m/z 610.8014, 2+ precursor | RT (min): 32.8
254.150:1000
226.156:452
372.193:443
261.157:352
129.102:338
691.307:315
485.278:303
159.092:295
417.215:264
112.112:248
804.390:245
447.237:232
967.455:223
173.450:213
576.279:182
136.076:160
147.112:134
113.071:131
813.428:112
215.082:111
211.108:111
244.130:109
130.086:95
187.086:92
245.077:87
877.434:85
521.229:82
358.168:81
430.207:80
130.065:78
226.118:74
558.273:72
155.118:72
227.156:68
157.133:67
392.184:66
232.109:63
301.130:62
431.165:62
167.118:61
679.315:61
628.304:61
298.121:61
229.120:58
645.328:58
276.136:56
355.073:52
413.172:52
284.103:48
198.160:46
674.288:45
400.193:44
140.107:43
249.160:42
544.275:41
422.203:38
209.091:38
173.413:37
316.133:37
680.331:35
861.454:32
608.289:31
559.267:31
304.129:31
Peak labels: 147.11 [y1 +K] | 261.16 [y2 +N] | 447.24 [y3 +W] | 576.28 [y4 +E] | 691.31 [y5 +D] | 804.39 [y6 +L] | 967.46 [y7 +Y] | 140.11 [b1 +(+26)-L] | 254.15 [b2 +N] | 417.22 [b3 +Y] | 645.33 [b5 +LD] | 129.10 [y1-H2O] | 130.09 [y1-NH3] | 244.13 [y2-NH3] | 430.21 [y3-NH3] | 558.27 [y4-H2O] | 628.30 [b5-NH3] | 112.11 [a1] | 226.16 [a2] | 229.12 [int(LD)] | 245.08 [int(DE)] | 298.12 [int(EW-H2O)] | 301.13 [int(WN)] | 316.13 [int(EW)] | 392.18 [int(YLD)] | 521.23 [int(YLDE)] | 136.08 [Y immonium] | 159.09 [W immonium]
Possible identities:
1) (+26)-LNYLDEWNK (probable)
Mods: an acetaldehyde adduct on the N-terminus | Precursor error: +0.7 ppm | Matched intensity: 64% | Bonds covered: 8 of 8 | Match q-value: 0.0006 | Protein: DegT/DnrJ/EryC1/StrS aminotransferase family protein (degT, D5RFH1) | Protein positions: 280-288 | Protein's organism: Fusobacterium nucleatum | Observed mass: 1219.588 Da | Residues the ladder does not order: none

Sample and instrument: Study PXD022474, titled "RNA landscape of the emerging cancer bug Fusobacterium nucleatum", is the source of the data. The sample was obtained from Fusobacterium nucleatum subsp. nucleatum ATCC 23726. Proteolytic enzyme: trypsin. Fragmentation: HCD; instrument: Orbitrap Fusion.